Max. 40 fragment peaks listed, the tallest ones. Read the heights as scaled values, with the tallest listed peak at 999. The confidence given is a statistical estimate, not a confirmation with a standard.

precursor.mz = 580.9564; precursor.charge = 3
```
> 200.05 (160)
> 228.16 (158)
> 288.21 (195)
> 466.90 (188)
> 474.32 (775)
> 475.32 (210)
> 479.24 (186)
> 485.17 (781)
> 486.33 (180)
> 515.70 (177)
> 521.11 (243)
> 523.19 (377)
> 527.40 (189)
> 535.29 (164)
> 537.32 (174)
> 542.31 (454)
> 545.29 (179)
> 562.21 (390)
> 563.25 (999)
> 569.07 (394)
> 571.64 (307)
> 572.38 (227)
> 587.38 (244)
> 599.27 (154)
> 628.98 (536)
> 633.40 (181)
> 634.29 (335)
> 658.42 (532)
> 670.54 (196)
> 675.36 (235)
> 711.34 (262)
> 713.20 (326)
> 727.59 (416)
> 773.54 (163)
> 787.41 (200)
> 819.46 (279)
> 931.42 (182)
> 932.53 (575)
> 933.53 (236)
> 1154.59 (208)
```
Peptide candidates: {"LQENPEDQEALWLR": "99%"}
Modified residues: none; Formula: C76H117N21O26; Precursor mass error: -0.3 ppm; Backbone bonds with an ion: 7 of 13; Precursor neutral mass: 1739.847 Da; Order taken from the database: L1-N4, P5-E6, D7-Q8, L13-R14
Peak labels: 288.21 (y2) | 474.32 (y3) | 475.32 (y3 isotope) | 485.17 (b4) | 486.33 (b4 isotope) | 515.70 (y8^2+) | 542.31 (b9^2+) | 587.38 (y4) | 628.98 (y10^2+) | 634.29 (b11^2+) | 658.42 (y5) | 711.34 (b6) | 727.59 (b12^2+) | 787.41 (y6) | 1154.59 (b10)

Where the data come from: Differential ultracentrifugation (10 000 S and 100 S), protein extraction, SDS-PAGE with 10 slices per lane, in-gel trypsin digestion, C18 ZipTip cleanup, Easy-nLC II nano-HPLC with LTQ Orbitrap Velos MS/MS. Experimental condition: run type: fraction series; organism: Methanosaeta and Candidatus Velamenicoccus archaeovorus (enrichment culture); material: cells; medium: methanogenic medium with limonene as carbon source; fraction: gel slice 02. Protease: trypsin. Tandem mass spectra were obtained on LTQ Orbitrap Velos by means of CID fragmentation. Fragment masses are of low resolution, good to about 0.5 m/z.